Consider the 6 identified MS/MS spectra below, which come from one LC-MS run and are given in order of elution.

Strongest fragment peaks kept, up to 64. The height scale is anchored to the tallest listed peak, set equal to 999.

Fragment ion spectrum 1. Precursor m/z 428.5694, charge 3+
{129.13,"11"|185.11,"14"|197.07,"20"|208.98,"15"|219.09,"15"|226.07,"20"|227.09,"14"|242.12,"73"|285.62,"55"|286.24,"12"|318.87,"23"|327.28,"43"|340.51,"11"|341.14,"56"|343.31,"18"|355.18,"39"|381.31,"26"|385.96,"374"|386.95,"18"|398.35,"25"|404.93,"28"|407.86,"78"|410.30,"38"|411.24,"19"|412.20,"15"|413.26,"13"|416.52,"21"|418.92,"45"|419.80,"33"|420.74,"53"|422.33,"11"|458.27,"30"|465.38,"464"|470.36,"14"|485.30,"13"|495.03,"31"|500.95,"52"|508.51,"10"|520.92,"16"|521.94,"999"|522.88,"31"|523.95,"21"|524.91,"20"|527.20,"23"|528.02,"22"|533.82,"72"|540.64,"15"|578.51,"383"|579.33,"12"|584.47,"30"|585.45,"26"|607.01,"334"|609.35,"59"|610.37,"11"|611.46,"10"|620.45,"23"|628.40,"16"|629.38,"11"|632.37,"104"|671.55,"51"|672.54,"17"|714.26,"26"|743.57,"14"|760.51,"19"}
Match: AGLLDEDGKLPR
Reliability: high, 99%
Monoisotopic mass: 1282.6881 Da | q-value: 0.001 | Order not fixed by the main ion series: E6-D7, G8-R12
Identified fragments:
{129.13,"11" unassigned|185.11,"14" unassigned|197.07,"20" unassigned|208.98,"15" unassigned|219.09,"15" unassigned|226.07,"20" unassigned|227.09,"14" unassigned|242.12,"73" b3|285.62,"55" unassigned|286.24,"12" unassigned|318.87,"23" unassigned|327.28,"43" unassigned|340.51,"11" unassigned|341.14,"56" unassigned|343.31,"18" unassigned|355.18,"39" b4|381.31,"26" unassigned|385.96,"374" y10(3+) or b8(2+)|386.95,"18" unassigned|398.35,"25" unassigned|404.93,"28" unassigned|407.86,"78" y7(2+)|410.30,"38" unassigned|411.24,"19" unassigned|412.20,"15" unassigned|413.26,"13" unassigned|416.52,"21" unassigned|418.92,"45" unassigned|419.80,"33" unassigned|420.74,"53" unassigned|422.33,"11" unassigned|458.27,"30" unassigned|465.38,"464" y8(2+)|470.36,"14" unassigned|485.30,"13" unassigned|495.03,"31" unassigned|500.95,"52" unassigned|508.51,"10" unassigned|520.92,"16" unassigned|521.94,"999" y9(2+)|522.88,"31" unassigned|523.95,"21" unassigned|524.91,"20" unassigned|527.20,"23" unassigned|528.02,"22" unassigned|533.82,"72" unassigned|540.64,"15" unassigned|578.51,"383" y10(2+)|579.33,"12" unassigned|584.47,"30" unassigned|585.45,"26" unassigned|607.01,"334" y11(2+)|609.35,"59" unassigned|610.37,"11" unassigned|611.46,"10" unassigned|620.45,"23" unassigned|628.40,"16" unassigned|629.38,"11" unassigned|632.37,"104" unassigned|671.55,"51" unassigned|672.54,"17" unassigned|714.26,"26" b7|743.57,"14" unassigned|760.51,"19" unassigned}

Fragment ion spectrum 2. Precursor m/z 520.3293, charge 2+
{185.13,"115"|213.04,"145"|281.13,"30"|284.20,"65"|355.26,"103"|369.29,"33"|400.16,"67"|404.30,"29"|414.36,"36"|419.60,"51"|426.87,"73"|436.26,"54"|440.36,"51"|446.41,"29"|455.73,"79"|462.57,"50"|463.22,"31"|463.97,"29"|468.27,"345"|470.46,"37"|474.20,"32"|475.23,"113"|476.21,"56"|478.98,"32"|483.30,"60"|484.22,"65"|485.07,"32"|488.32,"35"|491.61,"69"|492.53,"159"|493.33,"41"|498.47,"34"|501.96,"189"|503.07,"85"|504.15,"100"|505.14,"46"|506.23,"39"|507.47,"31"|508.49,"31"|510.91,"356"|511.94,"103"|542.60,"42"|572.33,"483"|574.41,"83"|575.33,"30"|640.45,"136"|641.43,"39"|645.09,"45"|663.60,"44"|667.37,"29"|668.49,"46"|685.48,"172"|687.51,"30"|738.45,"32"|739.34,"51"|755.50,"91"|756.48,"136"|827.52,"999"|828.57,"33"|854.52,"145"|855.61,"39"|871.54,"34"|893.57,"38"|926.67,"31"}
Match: IVAALPTINK
Reliability: high, 99%
Monoisotopic mass: 1038.6437 Da | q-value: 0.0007 | Order not fixed by the main ion series: T7-N9
Identified fragments:
{185.13,"115" a2|213.04,"145" b2|281.13,"30" unassigned|284.20,"65" b3|355.26,"103" b4|369.29,"33" unassigned|400.16,"67" unassigned|404.30,"29" unassigned|414.36,"36" unassigned|419.60,"51" unassigned|426.87,"73" unassigned|436.26,"54" unassigned|440.36,"51" a5|446.41,"29" unassigned|455.73,"79" unassigned|462.57,"50" unassigned|463.22,"31" unassigned|463.97,"29" unassigned|468.27,"345" b5|470.46,"37" unassigned|474.20,"32" unassigned|475.23,"113" y4|476.21,"56" unassigned|478.98,"32" unassigned|483.30,"60" unassigned|484.22,"65" unassigned|485.07,"32" unassigned|488.32,"35" unassigned|491.61,"69" unassigned|492.53,"159" unassigned|493.33,"41" unassigned|498.47,"34" unassigned|501.96,"189" unassigned|503.07,"85" unassigned|504.15,"100" unassigned|505.14,"46" unassigned|506.23,"39" unassigned|507.47,"31" unassigned|508.49,"31" unassigned|510.91,"356" p-H2O(2+)|511.94,"103" unassigned|542.60,"42" unassigned|572.33,"483" y5|574.41,"83" unassigned|575.33,"30" unassigned|640.45,"136" unassigned|641.43,"39" unassigned|645.09,"45" unassigned|663.60,"44" unassigned|667.37,"29" y6-H2O|668.49,"46" y6-NH3|685.48,"172" y6|687.51,"30" unassigned|738.45,"32" y7-H2O|739.34,"51" unassigned|755.50,"91" unassigned|756.48,"136" y7|827.52,"999" y8|828.57,"33" y8 iso1|854.52,"145" unassigned|855.61,"39" unassigned|871.54,"34" unassigned|893.57,"38" b9|926.67,"31" y9}

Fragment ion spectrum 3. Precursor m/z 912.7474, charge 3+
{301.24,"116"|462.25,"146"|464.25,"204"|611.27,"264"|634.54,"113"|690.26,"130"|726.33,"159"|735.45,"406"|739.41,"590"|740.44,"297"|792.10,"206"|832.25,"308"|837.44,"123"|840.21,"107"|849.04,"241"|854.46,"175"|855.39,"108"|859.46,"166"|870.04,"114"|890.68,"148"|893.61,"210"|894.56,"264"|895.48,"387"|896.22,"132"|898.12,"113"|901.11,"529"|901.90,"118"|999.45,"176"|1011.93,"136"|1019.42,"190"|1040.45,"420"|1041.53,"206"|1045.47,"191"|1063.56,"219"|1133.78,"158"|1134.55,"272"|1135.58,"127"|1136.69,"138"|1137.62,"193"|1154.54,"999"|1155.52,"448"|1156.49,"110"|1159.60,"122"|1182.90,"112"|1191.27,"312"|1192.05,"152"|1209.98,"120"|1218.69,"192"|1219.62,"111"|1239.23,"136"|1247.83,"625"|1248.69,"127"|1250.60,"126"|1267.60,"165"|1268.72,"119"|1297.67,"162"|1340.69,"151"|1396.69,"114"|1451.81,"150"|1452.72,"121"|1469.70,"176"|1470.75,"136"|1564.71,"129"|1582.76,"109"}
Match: EILDDKYGEGGYEINEGDGAFYGPK
Reliability: high, 99%
Monoisotopic mass: 2735.2239 Da | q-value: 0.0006 | Order not fixed by the main ion series: D5-K6, Y7-E9, G10-Y12, E16-G17, G19-A20, G23-K25
Identified fragments:
{301.24,"116" y3|462.25,"146" unassigned|464.25,"204" y4|611.27,"264" y5|634.54,"113" y12(2+)|690.26,"130" unassigned|726.33,"159" b13-H2O(2+)|735.45,"406" b13(2+)|739.41,"590" y7|740.44,"297" y7 iso1|792.10,"206" b14(2+)|832.25,"308" y23(3+)|837.44,"123" y16(2+) or y8-NH3|840.21,"107" unassigned|849.04,"241" b15(2+)|854.46,"175" y8|855.39,"108" y8 iso1|859.46,"166" b7-H2O|870.04,"114" y24(3+)|890.68,"148" unassigned|893.61,"210" unassigned|894.56,"264" unassigned|895.48,"387" unassigned|896.22,"132" unassigned|898.12,"113" unassigned|901.11,"529" unassigned|901.90,"118" unassigned|999.45,"176" b18(2+)|1011.93,"136" y19(2+)|1019.42,"190" unassigned|1040.45,"420" y10|1041.53,"206" y10 iso1|1045.47,"191" b9-H2O|1063.56,"219" b9|1133.78,"158" y21(2+)|1134.55,"272" unassigned|1135.58,"127" unassigned|1136.69,"138" unassigned|1137.62,"193" unassigned|1154.54,"999" y11|1155.52,"448" y11 iso1|1156.49,"110" unassigned|1159.60,"122" b11-H2O|1182.90,"112" unassigned|1191.27,"312" y22(2+)|1192.05,"152" unassigned|1209.98,"120" unassigned|1218.69,"192" b22(2+)|1219.62,"111" unassigned|1239.23,"136" unassigned|1247.83,"625" y23(2+)|1248.69,"127" unassigned|1250.60,"126" y12-NH3|1267.60,"165" y12|1268.72,"119" y12 iso1|1297.67,"162" unassigned|1340.69,"151" b12|1396.69,"114" y13|1451.81,"150" unassigned|1452.72,"121" unassigned|1469.70,"176" b13|1470.75,"136" b13 iso1|1564.71,"129" b14-H2O|1582.76,"109" b14}

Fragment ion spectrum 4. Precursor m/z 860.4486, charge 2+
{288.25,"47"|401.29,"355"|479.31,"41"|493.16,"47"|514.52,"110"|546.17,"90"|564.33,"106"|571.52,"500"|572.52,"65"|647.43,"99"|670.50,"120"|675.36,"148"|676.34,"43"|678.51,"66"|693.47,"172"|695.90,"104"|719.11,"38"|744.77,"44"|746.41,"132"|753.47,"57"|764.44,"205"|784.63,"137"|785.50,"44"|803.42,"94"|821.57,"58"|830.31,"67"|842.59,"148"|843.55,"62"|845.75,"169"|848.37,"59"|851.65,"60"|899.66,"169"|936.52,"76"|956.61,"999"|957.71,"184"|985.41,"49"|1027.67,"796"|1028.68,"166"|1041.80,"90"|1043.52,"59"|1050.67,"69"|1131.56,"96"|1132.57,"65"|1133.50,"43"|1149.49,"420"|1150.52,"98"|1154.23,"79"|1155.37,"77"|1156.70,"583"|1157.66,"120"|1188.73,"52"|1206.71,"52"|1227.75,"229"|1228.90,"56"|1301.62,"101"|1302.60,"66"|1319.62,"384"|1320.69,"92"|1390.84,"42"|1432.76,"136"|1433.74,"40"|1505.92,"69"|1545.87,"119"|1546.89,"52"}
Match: TLDYAEAGDNVGILLR
Reliability: high, 99%
Monoisotopic mass: 1718.8839 Da | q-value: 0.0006 | Order not fixed by the main ion series: T1-L2
Identified fragments:
{288.25,"47" y2|401.29,"355" y3|479.31,"41" unassigned|493.16,"47" b4|514.52,"110" y4 or y10(2+)|546.17,"90" unassigned|564.33,"106" b5|571.52,"500" y5|572.52,"65" y5 iso1|647.43,"99" unassigned|670.50,"120" y6|675.36,"148" b6-H2O|676.34,"43" unassigned|678.51,"66" unassigned|693.47,"172" b6|695.90,"104" y13(2+)|719.11,"38" unassigned|744.77,"44" unassigned|746.41,"132" b7-H2O|753.47,"57" y14(2+)|764.44,"205" b7|784.63,"137" y7|785.50,"44" y7 iso1|803.42,"94" b8-H2O|821.57,"58" b8|830.31,"67" unassigned|842.59,"148" unassigned|843.55,"62" unassigned|845.75,"169" unassigned|848.37,"59" unassigned|851.65,"60" p-H2O(2+)|899.66,"169" y8|936.52,"76" b9|956.61,"999" y9|957.71,"184" y9 iso1|985.41,"49" unassigned|1027.67,"796" y10|1028.68,"166" y10 iso1|1041.80,"90" unassigned|1043.52,"59" unassigned|1050.67,"69" b10|1131.56,"96" b11-H2O|1132.57,"65" unassigned|1133.50,"43" unassigned|1149.49,"420" b11|1150.52,"98" b11 iso1|1154.23,"79" unassigned|1155.37,"77" unassigned|1156.70,"583" y11|1157.66,"120" y11 iso1|1188.73,"52" b12-H2O|1206.71,"52" b12|1227.75,"229" y12|1228.90,"56" y12 iso1|1301.62,"101" b13-H2O|1302.60,"66" unassigned|1319.62,"384" b13|1320.69,"92" b13 iso1|1390.84,"42" y13|1432.76,"136" b14|1433.74,"40" b14 iso1|1505.92,"69" y14|1545.87,"119" b15|1546.89,"52" b15 iso1}

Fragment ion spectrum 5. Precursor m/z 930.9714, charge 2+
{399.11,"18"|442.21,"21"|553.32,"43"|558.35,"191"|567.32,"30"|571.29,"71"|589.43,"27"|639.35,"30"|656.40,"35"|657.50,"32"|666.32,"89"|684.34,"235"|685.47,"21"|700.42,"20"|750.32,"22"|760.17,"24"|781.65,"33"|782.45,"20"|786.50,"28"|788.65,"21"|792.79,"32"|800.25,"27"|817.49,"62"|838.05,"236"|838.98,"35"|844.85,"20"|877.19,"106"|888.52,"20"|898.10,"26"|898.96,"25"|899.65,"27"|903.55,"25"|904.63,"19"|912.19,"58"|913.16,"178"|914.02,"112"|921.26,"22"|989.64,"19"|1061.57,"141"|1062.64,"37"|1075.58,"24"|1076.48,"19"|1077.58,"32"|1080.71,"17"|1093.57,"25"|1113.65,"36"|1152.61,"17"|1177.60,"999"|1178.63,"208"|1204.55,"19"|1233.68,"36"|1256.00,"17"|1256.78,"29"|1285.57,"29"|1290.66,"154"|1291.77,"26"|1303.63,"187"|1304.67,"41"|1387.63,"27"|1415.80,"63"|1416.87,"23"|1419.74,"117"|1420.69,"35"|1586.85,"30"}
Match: GDLGVEIPFM[Oxidation]EVPSVQK
Reliability: high, 99%
Monoisotopic mass: 1859.9339 Da | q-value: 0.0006 | Order not fixed by the main ion series: G1-L3, G4-V5, P8-M10, P13-V15, Q16-K17
Identified fragments:
{399.11,"18" unassigned|442.21,"21" b5|553.32,"43" b6-H2O|558.35,"191" y5|567.32,"30" unassigned|571.29,"71" b6|589.43,"27" y10(2+)|639.35,"30" y6-H2O|656.40,"35" a7|657.50,"32" unassigned|666.32,"89" b7-H2O|684.34,"235" b7|685.47,"21" b7 iso1|700.42,"20" unassigned|750.32,"22" unassigned|760.17,"24" unassigned|781.65,"33" unassigned|782.45,"20" unassigned|786.50,"28" y7|788.65,"21" y14(2+)|792.79,"32" unassigned|800.25,"27" unassigned|817.49,"62" unassigned|838.05,"236" unassigned|838.98,"35" unassigned|844.85,"20" unassigned|877.19,"106" unassigned|888.52,"20" unassigned|898.10,"26" unassigned|898.96,"25" unassigned|899.65,"27" unassigned|903.55,"25" unassigned|904.63,"19" unassigned|912.19,"58" unassigned|913.16,"178" unassigned|914.02,"112" unassigned|921.26,"22" unassigned|989.64,"19" unassigned|1061.57,"141" unassigned|1062.64,"37" unassigned|1075.58,"24" b10|1076.48,"19" b10 iso1|1077.58,"32" unassigned|1080.71,"17" unassigned|1093.57,"25" unassigned|1113.65,"36" unassigned|1152.61,"17" unassigned|1177.60,"999" y10|1178.63,"208" y10 iso1|1204.55,"19" b11|1233.68,"36" unassigned|1256.00,"17" unassigned|1256.78,"29" unassigned|1285.57,"29" b12-H2O|1290.66,"154" y11|1291.77,"26" y11 iso1|1303.63,"187" b12|1304.67,"41" b12 iso1|1387.63,"27" unassigned|1415.80,"63" unassigned|1416.87,"23" unassigned|1419.74,"117" y12|1420.69,"35" y12 iso1|1586.85,"30" b15}

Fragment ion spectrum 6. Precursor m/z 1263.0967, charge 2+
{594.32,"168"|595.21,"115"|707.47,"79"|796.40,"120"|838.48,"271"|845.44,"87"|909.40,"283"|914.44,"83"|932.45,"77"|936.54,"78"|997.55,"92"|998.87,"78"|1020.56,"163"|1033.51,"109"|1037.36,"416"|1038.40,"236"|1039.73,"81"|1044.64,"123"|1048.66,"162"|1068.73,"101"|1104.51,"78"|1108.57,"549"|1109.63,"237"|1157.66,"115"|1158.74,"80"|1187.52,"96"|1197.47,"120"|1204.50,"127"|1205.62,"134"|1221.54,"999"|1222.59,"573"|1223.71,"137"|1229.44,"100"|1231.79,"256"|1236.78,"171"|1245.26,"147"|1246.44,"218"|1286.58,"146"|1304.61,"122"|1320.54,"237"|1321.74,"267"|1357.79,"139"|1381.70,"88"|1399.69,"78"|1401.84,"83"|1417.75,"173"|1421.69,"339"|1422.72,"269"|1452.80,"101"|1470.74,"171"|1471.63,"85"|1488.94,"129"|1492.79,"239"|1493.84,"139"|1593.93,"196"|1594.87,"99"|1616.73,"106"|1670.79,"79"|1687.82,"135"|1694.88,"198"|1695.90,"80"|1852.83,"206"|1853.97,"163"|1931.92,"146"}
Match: TNDVAGDGTTTATVLAQAMINEGM[Oxidation]K
Reliability: high, 98%
Monoisotopic mass: 2524.1785 Da | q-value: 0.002 | Order not fixed by the main ion series: T1-V4, A5-D7, G8-T9, N21-K25
Identified fragments:
{594.32,"168" y5|595.21,"115" unassigned|707.47,"79" y6|796.40,"120" unassigned|838.48,"271" y7|845.44,"87" unassigned|909.40,"283" y8|914.44,"83" b10-H2O|932.45,"77" b10|936.54,"78" unassigned|997.55,"92" unassigned|998.87,"78" unassigned|1020.56,"163" y9-NH3|1033.51,"109" b11|1037.36,"416" y9|1038.40,"236" y9 iso1|1039.73,"81" unassigned|1044.64,"123" unassigned|1048.66,"162" y21(2+)|1068.73,"101" unassigned|1104.51,"78" b12|1108.57,"549" y10|1109.63,"237" y10 iso1|1157.66,"115" unassigned|1158.74,"80" unassigned|1187.52,"96" b13-H2O|1197.47,"120" unassigned|1204.50,"127" unassigned|1205.62,"134" b13|1221.54,"999" y11|1222.59,"573" y11 iso1|1223.71,"137" unassigned|1229.44,"100" unassigned|1231.79,"256" unassigned|1236.78,"171" unassigned|1245.26,"147" unassigned|1246.44,"218" unassigned|1286.58,"146" b14-H2O|1304.61,"122" b14|1320.54,"237" y12|1321.74,"267" unassigned|1357.79,"139" unassigned|1381.70,"88" unassigned|1399.69,"78" b15-H2O|1401.84,"83" unassigned|1417.75,"173" b15|1421.69,"339" y13|1422.72,"269" y13 iso1|1452.80,"101" unassigned|1470.74,"171" b16-H2O|1471.63,"85" b16-H2O iso1|1488.94,"129" b16|1492.79,"239" y14|1493.84,"139" y14 iso1|1593.93,"196" y15|1594.87,"99" y15 iso1|1616.73,"106" b17|1670.79,"79" b18-NH3|1687.82,"135" b18|1694.88,"198" y16|1695.90,"80" y16 iso1|1852.83,"206" y18|1853.97,"163" y18 iso1|1931.92,"146" b20}

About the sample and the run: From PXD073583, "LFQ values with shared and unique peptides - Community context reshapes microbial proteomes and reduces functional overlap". Synthetic consortia of gut-derived bacteria were grown as single cultures, pairwise cultures and four-member communities in YCFA medium with wheat straw fiber or fructose as the carbon source. Proteomes of cell pellets and supernatants were profiled to test how community partners, versus carbon source, shape each species' protein abundance and functional overlap. Proteins were proteolysed with trypsin. Ion dissociation was performed by CID. MS2 resolution: low (0.5 m/z tolerance).